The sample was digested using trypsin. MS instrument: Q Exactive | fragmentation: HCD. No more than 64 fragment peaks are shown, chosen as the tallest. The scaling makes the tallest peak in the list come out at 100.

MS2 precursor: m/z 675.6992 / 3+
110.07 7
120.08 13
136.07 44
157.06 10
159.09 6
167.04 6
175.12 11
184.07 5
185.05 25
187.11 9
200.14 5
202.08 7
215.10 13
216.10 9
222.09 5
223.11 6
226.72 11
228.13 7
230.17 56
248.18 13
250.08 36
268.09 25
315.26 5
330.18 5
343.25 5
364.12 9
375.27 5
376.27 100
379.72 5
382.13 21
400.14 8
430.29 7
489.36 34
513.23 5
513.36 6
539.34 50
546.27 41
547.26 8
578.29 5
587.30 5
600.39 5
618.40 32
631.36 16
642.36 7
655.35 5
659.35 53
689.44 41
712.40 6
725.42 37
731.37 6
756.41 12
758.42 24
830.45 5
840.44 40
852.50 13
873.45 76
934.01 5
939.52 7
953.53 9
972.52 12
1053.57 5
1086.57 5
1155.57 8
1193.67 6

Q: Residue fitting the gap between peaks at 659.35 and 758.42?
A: Observed difference: 99.07. Matching residue: valine (V). Residue mass: 99.07.

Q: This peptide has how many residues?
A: 14 residues in total.

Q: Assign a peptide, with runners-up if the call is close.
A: (+229.16)-DSNIVDVNSYAELK(+229.16)
Probability correct: 99%

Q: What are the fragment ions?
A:
immonium Y: 136.07
int SN-H2O: 184.07
int VD-CO: 187.11
int NI-CO: 200.14
int SN: 202.08
int VD: 215.10
int NI: 228.13
cleaved tag: 230.17
y(1): 376.27
y(2): 489.36
b(3): 546.27
b(3) isotope: 547.26
y(3)-H2O: 600.39
y(3): 618.40
a(4): 631.36
b(4): 659.35
y(4): 689.44
b(5): 758.42
y(5): 852.50
b(6): 873.45
b(7): 972.52
y(7): 1053.57
b(9)-H2O: 1155.57

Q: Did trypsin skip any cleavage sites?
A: None present.

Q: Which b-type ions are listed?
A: b3, b4, b5, b6 and b7.

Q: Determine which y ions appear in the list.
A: y1, y2, y3, y4, y5 and y7.